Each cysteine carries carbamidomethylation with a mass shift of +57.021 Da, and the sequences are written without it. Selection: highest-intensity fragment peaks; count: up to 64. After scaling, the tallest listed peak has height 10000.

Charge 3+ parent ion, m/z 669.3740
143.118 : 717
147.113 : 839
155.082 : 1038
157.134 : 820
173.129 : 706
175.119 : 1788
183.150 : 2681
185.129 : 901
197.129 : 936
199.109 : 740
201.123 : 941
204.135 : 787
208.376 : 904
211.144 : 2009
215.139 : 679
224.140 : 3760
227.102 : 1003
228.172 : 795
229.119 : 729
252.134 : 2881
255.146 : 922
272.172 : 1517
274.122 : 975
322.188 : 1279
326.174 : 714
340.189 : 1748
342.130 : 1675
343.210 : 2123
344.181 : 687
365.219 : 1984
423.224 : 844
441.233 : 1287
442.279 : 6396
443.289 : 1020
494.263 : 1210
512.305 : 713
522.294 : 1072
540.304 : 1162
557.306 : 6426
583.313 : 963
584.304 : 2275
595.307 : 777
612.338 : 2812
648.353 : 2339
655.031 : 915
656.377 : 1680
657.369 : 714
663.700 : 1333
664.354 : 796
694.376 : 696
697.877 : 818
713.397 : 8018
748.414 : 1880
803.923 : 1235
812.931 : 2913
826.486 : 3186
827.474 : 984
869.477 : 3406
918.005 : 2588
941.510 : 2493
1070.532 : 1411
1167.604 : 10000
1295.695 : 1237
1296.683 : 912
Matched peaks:
173.129 TV-CO internal
175.119 y1
183.150 PL-CO internal
199.109 PE-CO internal
201.123 TV internal
211.144 PL internal
227.102 PE internal
228.172 VK internal
229.119 DL internal
252.134 b2-NH3
255.146 y2-NH3
272.172 y2
326.174 LET-H2O internal
340.189 PLE internal
342.130 PED internal
343.210 y3
344.181 LET internal
365.219 b3-NH3
441.233 PLET internal
442.279 y4
494.263 b4-NH3
540.304 PLETV internal
557.306 y5
584.304 y11(2+)
595.307 b5-NH3
612.338 b5
648.353 y12(2+)
656.377 y6
663.700 parent-NH3(3+)
694.376 b6-NH3
713.397 y7
748.414 y14(2+)
803.923 y15-H2O(2+)
812.931 y15(2+)
826.486 y8
869.477 y16(2+)
918.005 y17(2+)
941.510 y9
1167.604 y11
1295.695 y12
First choice: [Carbamyl]-KPLETVKPEDLGVDVAPR - 80% / K[Carbamyl]PLETVKPEDLGVDVAPR - 10%
Measured neutral mass: 2005.100 Da

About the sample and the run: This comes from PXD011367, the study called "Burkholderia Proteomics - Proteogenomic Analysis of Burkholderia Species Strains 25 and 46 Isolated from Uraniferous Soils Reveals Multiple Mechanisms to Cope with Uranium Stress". Source species: Burkholderia sp. H5.7(2011). Sample conditions: strain: SRS-46; genome: SAMN08567954; material: cells; treatment: uranyl nitrate; dose: 1000 µM uranium; time: 1 day; medium: 4 M medium with 0.04% yeast extract. Digested with trypsin. Instrument of acquisition: Q Exactive.